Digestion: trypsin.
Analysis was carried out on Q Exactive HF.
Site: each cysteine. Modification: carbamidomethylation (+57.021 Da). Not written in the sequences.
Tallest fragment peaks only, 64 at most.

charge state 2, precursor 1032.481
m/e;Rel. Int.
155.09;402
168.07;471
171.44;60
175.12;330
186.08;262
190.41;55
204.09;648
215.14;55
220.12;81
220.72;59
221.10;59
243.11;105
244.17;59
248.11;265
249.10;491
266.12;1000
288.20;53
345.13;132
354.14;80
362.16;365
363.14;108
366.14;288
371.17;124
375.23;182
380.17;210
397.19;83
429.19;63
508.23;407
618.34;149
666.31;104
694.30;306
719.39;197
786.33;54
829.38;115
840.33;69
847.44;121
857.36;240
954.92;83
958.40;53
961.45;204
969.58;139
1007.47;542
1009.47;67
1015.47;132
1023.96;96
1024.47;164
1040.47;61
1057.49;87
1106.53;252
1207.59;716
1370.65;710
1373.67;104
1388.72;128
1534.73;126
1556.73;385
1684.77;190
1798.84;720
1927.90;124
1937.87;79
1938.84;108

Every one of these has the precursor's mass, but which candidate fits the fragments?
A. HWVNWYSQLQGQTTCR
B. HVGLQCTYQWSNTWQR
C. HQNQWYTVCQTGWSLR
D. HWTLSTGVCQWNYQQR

Answer: C (HQNQWYTVCQTGWSLR). The b and y ion matches total 1 for A, 1 for B, 20 for C and 1 for D.

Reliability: 99%
Labelled peaks:
  266.12 b2
  1798.84 y14
  1207.59 y10
  1370.65 y11
  1007.47 y8
  249.10 b2-17
  508.23 b4
  1556.73 y12
  362.16 b3-18
  175.12 y1
  694.30 b5
  248.11 b2-18
  1106.53 y9
  857.36 b6
  380.17 b3
  719.39 y6
  1684.77 y13
  375.23 y3
  618.34 y5
  371.17 internal QNQ
  847.44 y7
  363.14 b3-17
  243.11 internal QN
  666.31 a5
  1023.96 prec-17^2
  1057.49 b8
  840.33 b6-17
  429.19 internal NQW
  1040.47 b8-17
  288.20 y2
  958.40 b7